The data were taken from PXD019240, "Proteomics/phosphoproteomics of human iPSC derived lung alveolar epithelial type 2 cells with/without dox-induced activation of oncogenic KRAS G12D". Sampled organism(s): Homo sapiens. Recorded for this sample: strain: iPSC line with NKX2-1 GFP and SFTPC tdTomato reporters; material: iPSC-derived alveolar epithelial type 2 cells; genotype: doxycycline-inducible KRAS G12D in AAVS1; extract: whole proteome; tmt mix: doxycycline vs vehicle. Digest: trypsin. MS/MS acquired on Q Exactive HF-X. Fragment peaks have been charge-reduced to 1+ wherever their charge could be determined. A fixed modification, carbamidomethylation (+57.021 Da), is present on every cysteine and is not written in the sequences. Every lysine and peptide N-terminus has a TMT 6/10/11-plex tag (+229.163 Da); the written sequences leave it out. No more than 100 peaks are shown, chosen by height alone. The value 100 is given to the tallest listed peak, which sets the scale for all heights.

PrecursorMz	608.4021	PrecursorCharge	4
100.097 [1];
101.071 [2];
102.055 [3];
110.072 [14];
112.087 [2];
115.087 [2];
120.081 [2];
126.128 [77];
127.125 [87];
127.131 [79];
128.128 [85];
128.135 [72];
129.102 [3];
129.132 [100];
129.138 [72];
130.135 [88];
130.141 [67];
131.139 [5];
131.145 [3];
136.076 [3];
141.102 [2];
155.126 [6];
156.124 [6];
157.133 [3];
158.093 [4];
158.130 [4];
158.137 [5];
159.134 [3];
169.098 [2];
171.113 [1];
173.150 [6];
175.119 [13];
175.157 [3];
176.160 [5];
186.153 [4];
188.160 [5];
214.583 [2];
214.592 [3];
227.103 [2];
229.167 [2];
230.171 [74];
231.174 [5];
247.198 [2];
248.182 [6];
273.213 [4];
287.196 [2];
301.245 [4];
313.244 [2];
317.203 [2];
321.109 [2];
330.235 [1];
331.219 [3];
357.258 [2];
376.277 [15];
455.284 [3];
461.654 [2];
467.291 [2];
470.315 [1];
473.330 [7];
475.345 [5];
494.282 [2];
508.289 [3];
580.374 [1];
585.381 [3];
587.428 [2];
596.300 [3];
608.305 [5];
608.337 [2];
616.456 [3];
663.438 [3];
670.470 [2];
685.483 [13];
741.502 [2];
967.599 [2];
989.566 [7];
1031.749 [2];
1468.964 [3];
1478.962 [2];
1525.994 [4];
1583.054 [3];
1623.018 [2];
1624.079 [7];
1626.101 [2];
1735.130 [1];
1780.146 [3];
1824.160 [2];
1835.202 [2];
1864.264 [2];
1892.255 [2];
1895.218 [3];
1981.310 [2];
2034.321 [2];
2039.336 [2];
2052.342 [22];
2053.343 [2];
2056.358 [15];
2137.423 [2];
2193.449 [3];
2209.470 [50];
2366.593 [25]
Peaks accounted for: y1 (376.277); y2 (475.345); y4 (685.483); y8 (1626.101); b2-64 (670.470); b3-64 (741.502); b5-64 (967.599); b9-64 (1892.255); imm(E) (102.055); intact tag (230.171); reporter (126.128); reporter (127.125); reporter (127.131); reporter (128.128); reporter (128.135); reporter (129.132); reporter (129.138); reporter (130.135); reporter (130.141); reporter (131.139); reporter (131.145); intact tag isotope (231.174)
Proposed peptide: M(ox)KAPEKKPLVK
Confidence in the match: 90%
Mods: oxidation on M1; Elemental formula: C98[13C]20H205N20[15N]5O25S; Theoretical neutral mass: 2429.5782 Da; Error: +0.5 ppm; Intensity explained: 71%; Bond coverage: 4 of 10; Precursor neutral mass: 2429.579 Da; Residues the ladder does not order: M1-A3, P4-K7, P8-L9